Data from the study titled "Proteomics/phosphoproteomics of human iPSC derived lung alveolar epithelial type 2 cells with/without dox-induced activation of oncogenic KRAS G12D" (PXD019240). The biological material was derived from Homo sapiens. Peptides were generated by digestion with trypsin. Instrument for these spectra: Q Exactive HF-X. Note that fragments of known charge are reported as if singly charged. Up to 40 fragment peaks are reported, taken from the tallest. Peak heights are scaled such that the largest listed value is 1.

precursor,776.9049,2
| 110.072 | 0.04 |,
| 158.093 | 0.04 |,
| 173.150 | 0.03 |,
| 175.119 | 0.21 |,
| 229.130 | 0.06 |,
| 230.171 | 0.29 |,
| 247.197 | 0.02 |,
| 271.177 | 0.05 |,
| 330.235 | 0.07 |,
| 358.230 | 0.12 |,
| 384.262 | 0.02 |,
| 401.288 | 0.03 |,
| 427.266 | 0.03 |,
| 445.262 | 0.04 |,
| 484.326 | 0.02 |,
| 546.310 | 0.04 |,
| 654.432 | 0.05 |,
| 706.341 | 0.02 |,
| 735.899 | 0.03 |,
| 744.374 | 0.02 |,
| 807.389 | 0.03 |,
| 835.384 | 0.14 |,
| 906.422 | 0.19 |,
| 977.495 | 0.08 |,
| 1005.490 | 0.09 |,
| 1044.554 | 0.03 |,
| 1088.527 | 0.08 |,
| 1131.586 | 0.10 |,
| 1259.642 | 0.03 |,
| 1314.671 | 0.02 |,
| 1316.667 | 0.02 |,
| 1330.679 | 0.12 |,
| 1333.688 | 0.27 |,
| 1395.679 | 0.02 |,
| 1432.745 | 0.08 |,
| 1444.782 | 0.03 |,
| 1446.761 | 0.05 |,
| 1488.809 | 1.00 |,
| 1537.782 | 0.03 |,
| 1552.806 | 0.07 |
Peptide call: [TMT6plex]-QSTC[Carbamidomethyl]EAVM[Oxidation]ILR - very strong
Modified residues: a TMT 6/10/11-plex tag on the N-terminus, carbamidomethylation on C4 and oxidation on M8
Theoretical neutral mass: 1551.7952 Da
Share of listed intensity explained: 49%
Bond coverage: 9 of 10
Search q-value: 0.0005
Fragment matches: 230.171: intact tag, 175.119: y1, 906.422: b6, 835.384: b5, 358.230: b1, 1131.586: y10-CH4SO, 1005.490: b7, 1088.527: b8-CH4SO, 977.495: a7, 330.235: a1, 1552.806: precursor, 654.432: y6-CH4SO, 271.177: y2-NH3, 445.262: b2, 158.093: y1-NH3, 546.310: b3, 807.389: a5, 1044.554: y9-CH4SO, 401.288: y3, 484.326: y4-CH4SO, 706.341: b4, 384.262: y3-NH3